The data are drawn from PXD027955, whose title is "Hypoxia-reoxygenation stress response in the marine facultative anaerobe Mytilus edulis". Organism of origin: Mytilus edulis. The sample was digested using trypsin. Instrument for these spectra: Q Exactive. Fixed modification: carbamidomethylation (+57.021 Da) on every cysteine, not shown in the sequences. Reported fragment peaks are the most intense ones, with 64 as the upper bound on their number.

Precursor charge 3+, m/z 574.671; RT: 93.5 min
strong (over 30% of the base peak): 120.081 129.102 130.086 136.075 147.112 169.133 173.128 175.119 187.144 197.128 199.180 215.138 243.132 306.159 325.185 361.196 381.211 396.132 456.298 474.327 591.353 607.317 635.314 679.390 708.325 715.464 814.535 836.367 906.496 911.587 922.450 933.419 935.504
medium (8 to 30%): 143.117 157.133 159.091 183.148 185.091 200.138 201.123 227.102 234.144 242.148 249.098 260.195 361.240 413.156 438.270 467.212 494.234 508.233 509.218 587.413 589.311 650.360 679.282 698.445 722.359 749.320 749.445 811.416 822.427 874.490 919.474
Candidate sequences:
  QHM[Oxidation]LITAPVQILTLK, probability 0.99
Molecular formula: C78H136N20O21S
Calculated mass: 1720.9910 Da
Share of listed intensity explained: 32%
Cleavages seen: 9 of 14
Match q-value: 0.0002
Protein match: SEC63 (MEDL_59990, A0A8S3V030)
Position in protein: 671-685
Protein's organism: Mytilus edulis
Peak annotations:
| m/z | ion |
|---|---|
| 129.102 | y1-H2O |
| 911.587 | y8 |
| 325.185 | PVQ internal |
| 715.464 | y6 |
| 147.112 | y1 |
| 396.132 | b3-NH3 |
| 456.298 | y8²⁺ |
| 814.535 | y7 |
| 130.086 | y1-NH3 |
| 474.327 | y4 |
| 438.270 | PVQI internal |
| 509.218 | b4-NH3 |
| 698.445 | y6-NH3 |
| 249.098 | b2-NH3 |
| 587.413 | y5 |
| 811.416 | b7 |
| 361.240 | y3 |
| 722.359 | b6-H2O |
| 508.233 | b4-H2O |
| 413.156 | b3 |
| 260.195 | y2 |